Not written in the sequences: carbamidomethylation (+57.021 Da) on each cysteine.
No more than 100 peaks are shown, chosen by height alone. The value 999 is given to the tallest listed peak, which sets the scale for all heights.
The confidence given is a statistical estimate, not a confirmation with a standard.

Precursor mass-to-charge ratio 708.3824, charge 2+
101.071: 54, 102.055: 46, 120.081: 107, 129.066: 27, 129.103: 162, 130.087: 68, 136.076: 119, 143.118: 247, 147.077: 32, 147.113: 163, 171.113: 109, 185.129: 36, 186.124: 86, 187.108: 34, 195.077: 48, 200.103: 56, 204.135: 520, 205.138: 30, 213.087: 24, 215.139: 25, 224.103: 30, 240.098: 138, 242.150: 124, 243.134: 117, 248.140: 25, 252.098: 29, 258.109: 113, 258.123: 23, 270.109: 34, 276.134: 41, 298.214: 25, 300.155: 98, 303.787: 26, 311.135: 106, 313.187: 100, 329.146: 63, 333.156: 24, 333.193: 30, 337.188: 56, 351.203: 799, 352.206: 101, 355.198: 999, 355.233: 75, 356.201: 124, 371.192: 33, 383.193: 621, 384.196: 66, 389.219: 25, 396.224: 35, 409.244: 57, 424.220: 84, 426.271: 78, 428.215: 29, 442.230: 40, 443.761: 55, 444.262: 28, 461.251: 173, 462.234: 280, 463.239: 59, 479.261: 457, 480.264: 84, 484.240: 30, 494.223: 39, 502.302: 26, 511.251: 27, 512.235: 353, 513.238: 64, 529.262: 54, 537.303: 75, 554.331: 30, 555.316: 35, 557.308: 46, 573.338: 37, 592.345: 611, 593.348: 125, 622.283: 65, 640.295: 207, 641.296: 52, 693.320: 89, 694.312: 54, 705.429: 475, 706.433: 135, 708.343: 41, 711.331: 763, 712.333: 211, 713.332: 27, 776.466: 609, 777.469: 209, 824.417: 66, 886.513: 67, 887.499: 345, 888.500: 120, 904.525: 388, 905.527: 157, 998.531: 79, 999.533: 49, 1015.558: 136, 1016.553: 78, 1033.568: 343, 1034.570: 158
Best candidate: [Gln->pyro-Glu]-QTGLEQALLQFGK - 99%
Molecular formula: C64H102N16O20 | Monoisotopic mass: 1414.7456 Da | Explained intensity: 92% | Precursor neutral mass: 1414.750 Da
Peak annotations:
355.198,a4
351.203,y3
711.331,b7
383.193,b4
592.345,y5
776.466,y7
204.135,y2
705.429,y6
479.261,y4
904.525,y8
512.235,b5
887.499,y8-17
1033.568,y9
462.234,y4-17
143.118,int(GL-28)
712.333,b7 iso1
777.469,y7 iso1
640.295,b6
461.251,y4-18
147.113,y1
129.103,y1-18
1034.570,y9 iso1
905.527,y8 iso1
240.098,int(EQ-18)
1015.558,y9-18
706.433,y6 iso1
593.348,y5 iso1
242.150,int(LQ)
356.201,a4 iso1
888.500,y8-17 iso1
243.134,int(LE)
258.109,int(EQ)
171.113,int(GL)
120.081,immonium F
311.135,int(EQA-18)
352.206,y3 iso1
313.187,int(QAL)
300.155,int(GLE)
693.320,b7-18
186.124,y2-18
480.264,y4 iso1
426.271,int(QALL)
1016.553,y9-18 iso1
355.233,int(LLQ)
130.087,y1-17
824.417,b8
384.196,b4 iso1
622.283,b6-18
513.238,b5 iso1
329.146,int(EQA)
463.239,y4-17 iso1
200.103,int(QA)
101.071,immonium Q
641.296,b6 iso1
195.077,b2-18
102.055,immonium E
276.134,int(QF)
442.230,int(LEQA)
494.223,b5-18
185.129,int(AL)
187.108,y2-17
270.109,b3
371.192,int(LEQ)
484.240,a5
333.193,y3-18
205.138,y2 iso1
428.215,int(GLEQ)
252.098,b3-18
713.332,b7 iso2
502.302,int(LLQF)
215.139,int(LE-28)
298.214,int(ALL)
248.140,int(QF-28)
389.219,int(LQF)
213.087,b2
333.156,int(QFG)

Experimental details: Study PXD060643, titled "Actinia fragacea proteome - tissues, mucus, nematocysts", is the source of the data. The sample under study is from Actinia fragacea. The sample: extract: SDT buffer protein extract, trypsin digest. Proteolysis: trypsin. The instrument in this experiment was Q Exactive HF; ions were fragmented by HCD.